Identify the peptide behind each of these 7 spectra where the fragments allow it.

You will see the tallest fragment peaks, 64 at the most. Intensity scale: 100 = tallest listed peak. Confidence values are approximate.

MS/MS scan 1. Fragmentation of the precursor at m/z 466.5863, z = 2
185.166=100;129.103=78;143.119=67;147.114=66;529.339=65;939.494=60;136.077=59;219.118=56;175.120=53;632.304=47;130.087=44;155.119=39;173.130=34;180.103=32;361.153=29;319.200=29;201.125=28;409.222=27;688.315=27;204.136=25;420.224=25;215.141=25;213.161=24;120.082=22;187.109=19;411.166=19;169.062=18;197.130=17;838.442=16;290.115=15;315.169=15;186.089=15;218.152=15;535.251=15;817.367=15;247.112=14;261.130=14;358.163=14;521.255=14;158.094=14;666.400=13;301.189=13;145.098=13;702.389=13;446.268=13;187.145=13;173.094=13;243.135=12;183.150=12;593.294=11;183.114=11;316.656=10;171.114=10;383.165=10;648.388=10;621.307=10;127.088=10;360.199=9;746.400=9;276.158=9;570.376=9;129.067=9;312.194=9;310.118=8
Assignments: none made
Candidate: no reliable match

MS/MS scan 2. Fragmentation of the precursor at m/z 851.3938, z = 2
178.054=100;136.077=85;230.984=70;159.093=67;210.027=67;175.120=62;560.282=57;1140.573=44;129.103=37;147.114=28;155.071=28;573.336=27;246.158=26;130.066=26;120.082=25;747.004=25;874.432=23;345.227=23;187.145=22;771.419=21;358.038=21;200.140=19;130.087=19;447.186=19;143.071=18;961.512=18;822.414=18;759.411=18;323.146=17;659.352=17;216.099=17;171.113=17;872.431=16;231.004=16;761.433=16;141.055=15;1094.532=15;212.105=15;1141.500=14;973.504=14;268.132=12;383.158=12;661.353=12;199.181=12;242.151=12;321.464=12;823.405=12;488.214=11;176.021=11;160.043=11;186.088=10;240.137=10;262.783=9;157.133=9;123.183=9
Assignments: none made
Candidate: unknown

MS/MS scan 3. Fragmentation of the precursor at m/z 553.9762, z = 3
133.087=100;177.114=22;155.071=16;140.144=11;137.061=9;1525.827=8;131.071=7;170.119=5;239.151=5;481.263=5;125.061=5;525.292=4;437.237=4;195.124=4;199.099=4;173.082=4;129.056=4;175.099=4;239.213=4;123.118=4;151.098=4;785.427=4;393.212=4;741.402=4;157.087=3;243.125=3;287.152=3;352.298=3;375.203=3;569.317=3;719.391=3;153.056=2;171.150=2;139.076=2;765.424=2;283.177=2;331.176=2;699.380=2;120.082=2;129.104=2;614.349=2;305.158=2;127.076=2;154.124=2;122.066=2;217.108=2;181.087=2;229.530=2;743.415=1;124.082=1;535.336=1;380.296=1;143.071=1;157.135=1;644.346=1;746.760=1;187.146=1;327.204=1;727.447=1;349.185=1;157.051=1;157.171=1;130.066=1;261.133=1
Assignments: none made
Candidate: unassigned

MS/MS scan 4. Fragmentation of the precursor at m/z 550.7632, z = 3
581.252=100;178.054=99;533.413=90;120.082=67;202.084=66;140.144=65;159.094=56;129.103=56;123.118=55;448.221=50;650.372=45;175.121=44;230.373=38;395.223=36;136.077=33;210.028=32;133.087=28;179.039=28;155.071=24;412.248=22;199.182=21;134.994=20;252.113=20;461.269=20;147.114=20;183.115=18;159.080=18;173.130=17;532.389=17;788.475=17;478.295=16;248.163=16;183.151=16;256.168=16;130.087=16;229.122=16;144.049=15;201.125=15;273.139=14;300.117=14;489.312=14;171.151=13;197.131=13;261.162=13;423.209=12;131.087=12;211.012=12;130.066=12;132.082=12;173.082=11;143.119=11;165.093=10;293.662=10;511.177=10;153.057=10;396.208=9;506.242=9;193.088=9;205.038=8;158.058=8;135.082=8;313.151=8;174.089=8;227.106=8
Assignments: none made
Candidate: unknown

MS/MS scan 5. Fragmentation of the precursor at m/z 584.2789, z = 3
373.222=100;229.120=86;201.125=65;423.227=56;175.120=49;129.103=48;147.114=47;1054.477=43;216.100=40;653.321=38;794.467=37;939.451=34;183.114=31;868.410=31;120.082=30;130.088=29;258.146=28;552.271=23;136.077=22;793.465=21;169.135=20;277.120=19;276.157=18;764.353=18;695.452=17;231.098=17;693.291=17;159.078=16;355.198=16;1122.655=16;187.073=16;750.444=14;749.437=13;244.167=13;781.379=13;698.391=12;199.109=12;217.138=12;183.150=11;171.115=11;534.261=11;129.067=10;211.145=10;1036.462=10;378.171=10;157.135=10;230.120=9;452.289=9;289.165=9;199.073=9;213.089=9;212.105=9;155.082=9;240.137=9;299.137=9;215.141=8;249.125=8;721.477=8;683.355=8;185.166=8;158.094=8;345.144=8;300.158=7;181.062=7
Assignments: none made
Candidate: no reliable match

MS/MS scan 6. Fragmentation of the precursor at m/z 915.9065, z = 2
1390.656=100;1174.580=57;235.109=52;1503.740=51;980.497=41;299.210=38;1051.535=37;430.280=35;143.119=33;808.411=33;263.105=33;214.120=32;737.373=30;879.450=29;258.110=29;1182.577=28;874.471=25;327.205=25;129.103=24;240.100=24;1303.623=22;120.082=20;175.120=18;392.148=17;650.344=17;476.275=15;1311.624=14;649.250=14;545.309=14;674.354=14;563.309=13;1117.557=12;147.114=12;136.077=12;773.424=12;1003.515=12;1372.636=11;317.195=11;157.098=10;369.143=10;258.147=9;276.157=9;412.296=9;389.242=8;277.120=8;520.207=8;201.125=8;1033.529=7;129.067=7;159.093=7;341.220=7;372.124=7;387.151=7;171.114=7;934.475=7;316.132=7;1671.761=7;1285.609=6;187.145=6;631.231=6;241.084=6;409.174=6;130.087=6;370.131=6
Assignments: none made
Candidate: unidentified

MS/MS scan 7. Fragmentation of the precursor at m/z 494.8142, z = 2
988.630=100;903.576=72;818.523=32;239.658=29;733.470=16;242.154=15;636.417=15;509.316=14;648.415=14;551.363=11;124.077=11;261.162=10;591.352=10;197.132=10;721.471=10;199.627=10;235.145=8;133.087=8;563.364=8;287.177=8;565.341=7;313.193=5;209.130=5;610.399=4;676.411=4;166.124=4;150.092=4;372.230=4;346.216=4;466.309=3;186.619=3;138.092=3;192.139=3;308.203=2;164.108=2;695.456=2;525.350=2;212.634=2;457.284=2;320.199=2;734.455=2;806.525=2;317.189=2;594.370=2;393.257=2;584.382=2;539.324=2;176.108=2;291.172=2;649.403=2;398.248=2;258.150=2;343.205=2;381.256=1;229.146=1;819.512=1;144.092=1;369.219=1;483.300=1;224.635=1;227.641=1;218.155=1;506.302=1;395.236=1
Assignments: none made
Candidate: not identified

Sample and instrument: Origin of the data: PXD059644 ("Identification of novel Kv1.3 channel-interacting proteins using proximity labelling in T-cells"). The sample was taken from Homo sapiens. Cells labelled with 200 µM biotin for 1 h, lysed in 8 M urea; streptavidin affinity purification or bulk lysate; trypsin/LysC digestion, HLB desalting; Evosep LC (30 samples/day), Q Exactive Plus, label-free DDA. Proteins were subjected to digestion with trypsin. Note that fragments of known charge are reported as if singly charged.